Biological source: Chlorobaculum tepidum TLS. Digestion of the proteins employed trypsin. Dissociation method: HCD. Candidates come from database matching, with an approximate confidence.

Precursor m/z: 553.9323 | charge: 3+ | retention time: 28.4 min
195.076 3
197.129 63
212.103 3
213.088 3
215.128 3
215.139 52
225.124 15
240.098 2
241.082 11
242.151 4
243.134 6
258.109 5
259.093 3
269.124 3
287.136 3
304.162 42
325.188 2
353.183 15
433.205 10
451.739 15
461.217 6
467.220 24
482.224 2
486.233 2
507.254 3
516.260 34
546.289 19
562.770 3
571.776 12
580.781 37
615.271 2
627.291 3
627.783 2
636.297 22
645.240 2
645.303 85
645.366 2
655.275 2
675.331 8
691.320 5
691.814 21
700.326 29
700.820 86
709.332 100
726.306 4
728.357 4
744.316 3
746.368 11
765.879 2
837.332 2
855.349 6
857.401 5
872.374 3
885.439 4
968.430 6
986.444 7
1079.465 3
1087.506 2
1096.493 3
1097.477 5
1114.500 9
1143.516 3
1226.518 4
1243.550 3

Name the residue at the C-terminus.
Arginine [R].

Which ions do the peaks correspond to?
{"y2 +ER": 304.162, "y3 +E": 433.205, "y4 +L": 546.289, "y5 +E": 675.331, "y6 +A": 746.368, "y7++ +R": 451.739, "y8++ +E": 516.260, "y9++ +E": 580.781, "y10++ +E": 645.303, "y11++ +Q": 709.332, "y12++ +I": 765.879, "b2 +EI": 243.134, "b9": 1114.500, "y2-NH3": 287.136, "y6-H2O": 728.357, "y7-NH3": 885.439, "y8-H2O++": 507.254, "y9-H2O++": 571.776, "y10-H2O++": 636.297, "y11-H2O++": 700.326, "y11-NH3++": 700.820, "b2-H2O": 225.124, "b3-H2O": 353.183, "b4-H2O": 482.224, "b8-NH3": 968.430, "b9-H2O": 1096.493, "b9-NH3": 1097.477, "a2": 215.139, "internal QE-H2O": 240.098, "internal EE-H2O": 241.082, "internal IQ": 242.151, "internal QE": 258.109, "internal EE": 259.093, "internal EERA": 486.233}

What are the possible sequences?
EIQEEERAELEER, confident, 99%

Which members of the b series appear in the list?
b2 and b9.

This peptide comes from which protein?
DNA-directed RNA polymerase subunit omega (CT0248, Q8KFS4), residues 31 to 43.

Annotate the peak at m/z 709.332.
The annotation at m/z 709.332 is y11++, which stands for the last 11 residues (QEEERAELEER), charge 2+.